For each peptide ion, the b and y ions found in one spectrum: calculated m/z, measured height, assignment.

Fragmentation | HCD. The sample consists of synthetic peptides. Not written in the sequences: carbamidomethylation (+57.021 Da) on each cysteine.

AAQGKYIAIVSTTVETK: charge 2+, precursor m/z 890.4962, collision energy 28
143.0815 <10%> b2 | 147.1128 <10%> y1 |
248.1605 <40%> y2 | 271.1401 <30%> b3 |
328.1616 <30%> b4 | 377.2031 <20%> y3 |
456.2565 <30%> b5 | 476.2715 <20%> y4 |
577.3192 <10%> y5 | 619.3198 <60%> b6 |
678.3668 <10%> y6 | 726.9191 <20%> y13++ |
732.4039 <60%> b7 | 755.4298 <20%> y14++ |
765.3989 <50%> y7 | 803.4410 <30%> b8 |
819.4590 <30%> y15++ | 854.9776 <10%> y16++ |
864.4673 <60%> y8 | 916.5251 <40%> b9 |
977.5513 <50%> y9 | 1015.5935 <30%> b10 |
1048.5885 <100%> y10 | 1161.6725 <70%> y11 |
1324.7358 <100%> y12 | 1509.8523 <20%> y14

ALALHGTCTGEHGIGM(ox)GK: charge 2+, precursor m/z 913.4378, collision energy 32
147.1128 <2%> y1 | 185.1284 <46%> b2 |
204.1343 <10%> y2 | 256.1656 <100%> b3 |
351.1697 <12%> y3 | 369.2496 <12%> b4 |
408.1911 <52%> y4 | 506.3085 <65%> b5 |
521.2752 <8%> y5 | 563.3300 <21%> b6 |
578.2966 <33%> y6 | 624.7932 <4%> b12++ |
653.3038 <17%> b13++ | 660.7872 <4%> y13++ |
664.3777 <15%> b7 | 709.8459 <8%> b14++ |
715.3556 <23%> y7 | 729.3167 <71%> y14++ |
738.3566 <15%> b15++ | 785.8587 <23%> y15++ |
811.8743 <10%> b16++ | 821.3773 <19%> y16++ |
824.4083 <6%> b8 | 840.3851 <8%> b17++ |
877.9193 <4%> y17++ | 901.4196 <10%> y9 |
925.4560 <4%> b9 | 1002.4673 <8%> y10 |
1111.5200 <27%> b11 | 1162.4979 <10%> y11 |
1248.5790 <17%> b12 | 1263.5457 <17%> y12 |
1305.6005 <17%> b13 | 1320.5671 <60%> y13 |
1418.6846 <17%> b14 | 1457.6260 <23%> y14

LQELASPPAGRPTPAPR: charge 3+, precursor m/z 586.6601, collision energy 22
242.1499 <37%> b2 | 371.1925 <17%> b3 |
484.2766 <8%> b4 | 510.2909 <2%> y10++ |
555.3137 <6%> b5 | 558.8173 <32%> y11++ |
602.3333 <49%> y12++ | 637.8518 <54%> y13++ |
638.3621 <32%> y6 | 642.3457 <4%> b6 |
694.3939 <32%> y14++ | 758.9152 <100%> y15++

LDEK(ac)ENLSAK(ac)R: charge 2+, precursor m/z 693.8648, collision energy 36
175.1190 <33%> y1 | 229.1183 <22%> b2 |
345.2245 <12%> y2 | 358.1609 <5%> b3 |
416.2616 <23%> y3 | 503.2936 <75%> y4 |
528.2664 <5%> b4 | 616.3777 <30%> y5 |
730.4206 <75%> y6 | 859.4632 <100%> y7 |
1029.5687 <31%> y8 | 1158.6113 <15%> y9 |
1273.6383 <11%> y10

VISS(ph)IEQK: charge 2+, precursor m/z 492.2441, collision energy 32
147.1128 <100%> y1 | 213.1598 <63%> b2 |
275.1714 <44%> y2 | 404.2140 <30%> y3 |
517.2980 <19%> y4 | 771.3284 <31%> y6 |
884.4125 <22%> y7